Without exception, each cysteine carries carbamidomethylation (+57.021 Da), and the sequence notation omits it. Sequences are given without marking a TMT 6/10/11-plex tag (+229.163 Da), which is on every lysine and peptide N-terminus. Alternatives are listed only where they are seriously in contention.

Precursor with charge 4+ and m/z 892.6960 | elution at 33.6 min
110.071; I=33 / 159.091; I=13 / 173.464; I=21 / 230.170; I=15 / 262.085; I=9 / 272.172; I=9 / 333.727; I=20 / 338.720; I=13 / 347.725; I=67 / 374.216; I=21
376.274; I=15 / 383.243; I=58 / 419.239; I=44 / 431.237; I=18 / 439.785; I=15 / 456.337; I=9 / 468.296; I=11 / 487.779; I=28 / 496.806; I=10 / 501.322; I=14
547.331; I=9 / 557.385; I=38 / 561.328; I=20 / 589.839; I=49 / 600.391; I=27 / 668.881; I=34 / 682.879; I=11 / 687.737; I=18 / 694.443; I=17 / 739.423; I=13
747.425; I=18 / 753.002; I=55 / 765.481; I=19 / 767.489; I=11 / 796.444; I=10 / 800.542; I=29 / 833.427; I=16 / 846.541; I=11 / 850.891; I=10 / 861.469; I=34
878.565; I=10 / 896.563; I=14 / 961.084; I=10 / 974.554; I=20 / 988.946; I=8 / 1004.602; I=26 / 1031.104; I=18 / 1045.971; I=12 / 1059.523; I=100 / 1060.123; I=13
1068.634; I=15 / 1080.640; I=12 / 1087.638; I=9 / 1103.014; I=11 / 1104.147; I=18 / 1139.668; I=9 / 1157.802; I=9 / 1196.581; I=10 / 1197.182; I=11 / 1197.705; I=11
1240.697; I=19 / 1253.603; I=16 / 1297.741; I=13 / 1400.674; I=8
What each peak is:
272.172	y2 +PR
419.239	y3 +F
833.427	y6 +WLD
1059.523	y8 +PE
1196.581	y9 +H
1253.603	y10 +G
1400.674	y11 +F
850.891	y14²⁺ +GNE
988.946	y16²⁺ +FE
1045.971	y17²⁺ +N
456.337	b2 +LI
557.385	b3 +T
694.443	b4 +H
347.725	b4²⁺
765.481	b5 +A
383.243	b5²⁺
878.565	b6 +L
439.785	b6²⁺
468.296	b7²⁺ +G
496.806	b8²⁺ +G
561.328	b9²⁺ +E
589.839	b10²⁺ +G
682.879	b11²⁺ +W
739.423	b12²⁺ +L
796.444	b13²⁺ +N
338.720	b4-H2O²⁺
861.469	b14-NH3²⁺
110.071	immonium H
159.091	immonium W
230.170	whole tag
ID: LITHALGGEGWLNFEGNEFGHPEWLDFPR (firm, 99%)
PTMs: only the fixed ones
Molecular formula: C164[13C]4H236N41[15N]O45
Matched intensity: 54%
Backbone bonds with an ion: 20 of 28
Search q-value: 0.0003
Observed mass: 3566.755 Da
Stretches of unproven order: L1-I2, F14-E15, G16-E18, P22-E23, W24-D26, P28-R29

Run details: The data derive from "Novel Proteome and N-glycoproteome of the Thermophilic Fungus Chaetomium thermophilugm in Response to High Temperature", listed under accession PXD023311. Material from Thermochaetoides thermophila was analysed. The proteins underwent trypsin digestion. For these measurements the instrument was Q Exactive Plus and fragmentation was done by HCD.